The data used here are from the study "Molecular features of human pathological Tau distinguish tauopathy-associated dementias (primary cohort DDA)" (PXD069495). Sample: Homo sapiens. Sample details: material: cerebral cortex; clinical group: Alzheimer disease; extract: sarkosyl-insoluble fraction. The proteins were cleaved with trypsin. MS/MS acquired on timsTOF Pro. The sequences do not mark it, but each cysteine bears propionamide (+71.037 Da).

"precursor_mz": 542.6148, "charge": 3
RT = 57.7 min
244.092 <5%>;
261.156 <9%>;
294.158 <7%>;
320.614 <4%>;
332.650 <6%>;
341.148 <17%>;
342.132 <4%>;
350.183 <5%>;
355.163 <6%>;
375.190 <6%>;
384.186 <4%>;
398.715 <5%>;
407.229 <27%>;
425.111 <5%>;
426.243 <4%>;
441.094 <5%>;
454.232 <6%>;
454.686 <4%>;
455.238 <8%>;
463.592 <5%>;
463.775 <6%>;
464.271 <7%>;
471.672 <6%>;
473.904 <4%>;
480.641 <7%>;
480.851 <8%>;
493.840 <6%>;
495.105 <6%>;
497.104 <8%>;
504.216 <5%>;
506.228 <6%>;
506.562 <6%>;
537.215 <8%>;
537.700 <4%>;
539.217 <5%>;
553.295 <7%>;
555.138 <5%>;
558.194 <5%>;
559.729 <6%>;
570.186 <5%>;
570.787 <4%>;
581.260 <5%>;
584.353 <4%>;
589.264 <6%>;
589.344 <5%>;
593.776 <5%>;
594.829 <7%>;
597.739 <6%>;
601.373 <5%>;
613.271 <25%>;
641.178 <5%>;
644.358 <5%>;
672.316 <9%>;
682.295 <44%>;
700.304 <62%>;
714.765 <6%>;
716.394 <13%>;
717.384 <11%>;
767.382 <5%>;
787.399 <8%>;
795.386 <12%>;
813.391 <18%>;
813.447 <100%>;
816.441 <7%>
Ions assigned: 244.092 = int(DQ); 261.156 = y2+; 294.158 = b3+; 341.148 = int(PDQ); 350.183 = y6-NH3++; 398.715 = y7-NH3++; 407.229 = y7++; 454.232 = int(LPDQ); 463.775 = y8++; 601.373 = y5+; 613.271 = b6+; 672.316 = a7+; 682.295 = b7-H2O+; 700.304 = b7+; 716.394 = y6+; 795.386 = b8-H2O+; 813.391 = b8+; 813.447 = y7+
Possible peptides:
1. GHVGFDSLPDQLVNK, 0.99
Chemical formula: C72H112N20O23
Theoretical neutral mass: 1624.8209 Da
Error: +1.0 ppm
Neutral mass: 1624.823 Da
Specificity: one end was not made by the enzyme
Order taken from the database: G1-V3, G4-D6, Q11-V13, N14-K15